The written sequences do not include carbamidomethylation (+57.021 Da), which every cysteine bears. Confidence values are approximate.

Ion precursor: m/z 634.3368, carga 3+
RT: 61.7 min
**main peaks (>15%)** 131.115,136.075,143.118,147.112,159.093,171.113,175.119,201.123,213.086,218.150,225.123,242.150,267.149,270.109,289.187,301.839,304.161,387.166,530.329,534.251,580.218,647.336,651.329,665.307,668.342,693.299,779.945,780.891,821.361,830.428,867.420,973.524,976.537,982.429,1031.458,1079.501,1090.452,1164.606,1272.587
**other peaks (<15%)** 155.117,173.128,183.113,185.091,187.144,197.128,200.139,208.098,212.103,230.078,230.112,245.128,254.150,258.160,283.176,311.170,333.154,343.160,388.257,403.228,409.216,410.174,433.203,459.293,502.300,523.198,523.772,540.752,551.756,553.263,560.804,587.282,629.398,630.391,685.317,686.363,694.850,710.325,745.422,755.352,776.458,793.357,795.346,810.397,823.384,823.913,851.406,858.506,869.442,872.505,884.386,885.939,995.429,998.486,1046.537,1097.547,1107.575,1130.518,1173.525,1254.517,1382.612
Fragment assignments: y(1) = 147.11, y(2)-H2O = 200.14, y(2)-NH3 = 201.12, y(2) = 218.15, b(2)-NH3 = 225.12, b(2) = 242.15, y(3) = 289.19, y(4) = 388.26, y(5) = 459.29, y(6) = 530.33, y(7) = 629.40, y(13)²⁺ = 651.33, y(14)²⁺ = 694.85, y(8) = 776.46, y(16)²⁺ = 780.89, y(17)²⁺ = 830.43, b(18)-NH3²⁺ = 869.44, y(18)-NH3²⁺ = 885.94, y(10) = 976.54, y(11) = 1107.58, y(12) = 1164.61, b(12) = 1272.59
Likeliest peptide: LQVTASHGMAEFVAAVAAK
Estimated confidence: very strong
Close rivals: none found
Modifications: none; Calculated mass: 1899.9877 Da; Precursor mass error: +0.5 ppm; Matched intensity: 28%; Cleavages seen: 15 of 18; From protein: Ribosomal protein subunit S4 (SMACR_06066, A0A8S8ZKZ9); Neutral mass: 1899.989 Da; Order taken from the database: L1-Q2, T4-A5, A10-E11

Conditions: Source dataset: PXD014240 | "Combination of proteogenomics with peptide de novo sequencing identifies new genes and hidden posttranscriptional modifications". Organism(s): Sordaria macrospora. Recorded for this sample: strain: R19027 (wild type); genotype: wild type; genome: PRJNA391581; material: mycelium; time: 7 days; medium: BMM liquid medium; method: trypsin digestion, pH 8. The digest was prepared with trypsin.